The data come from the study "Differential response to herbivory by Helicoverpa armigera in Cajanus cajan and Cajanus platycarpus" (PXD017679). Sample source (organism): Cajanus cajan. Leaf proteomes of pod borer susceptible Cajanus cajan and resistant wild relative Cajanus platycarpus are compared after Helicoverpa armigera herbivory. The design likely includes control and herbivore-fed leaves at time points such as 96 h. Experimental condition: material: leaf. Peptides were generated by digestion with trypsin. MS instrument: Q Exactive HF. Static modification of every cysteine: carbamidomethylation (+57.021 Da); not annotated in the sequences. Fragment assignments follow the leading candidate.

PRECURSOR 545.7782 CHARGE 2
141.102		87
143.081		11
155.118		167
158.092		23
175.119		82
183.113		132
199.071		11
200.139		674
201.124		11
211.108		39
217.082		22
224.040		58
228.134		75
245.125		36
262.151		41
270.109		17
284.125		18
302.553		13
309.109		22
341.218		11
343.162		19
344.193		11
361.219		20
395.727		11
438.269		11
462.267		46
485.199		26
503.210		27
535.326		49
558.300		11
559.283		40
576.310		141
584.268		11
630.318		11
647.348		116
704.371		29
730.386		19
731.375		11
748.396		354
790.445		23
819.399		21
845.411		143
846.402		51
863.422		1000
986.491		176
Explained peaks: y1-NH3 (158.092) | y1 (175.119) | int. TV-H2O (183.113) | int. DT-H2O (199.071) | a2 (200.139) | int. TV (201.124) | b2-NH3 (211.108) | int. DT (217.082) | b2 (228.134) | y2-NH3 (245.125) | y2 (262.151) | b3 (343.162) | y3-NH3 (344.193) | y3 (361.219) | y4 (462.267) | y5-H2O (558.300) | y5-NH3 (559.283) | y5 (576.310) | y6-NH3 (630.318) | y6 (647.348) | y7-H2O (730.386) | y7-NH3 (731.375) | y7 (748.396) | y8-H2O (845.411) | y8-NH3 (846.402) | y8 (863.422)
Possible peptides:
#1 NIDTANTVSR (high, 99%)
Precursor error: +0.4 ppm | Explained intensity: 80% | Bonds covered: 8 of 9 | Taxon: Cajanus cajan | Neutral mass: 1089.542 Da | Order not shown by the fragments: N1-I2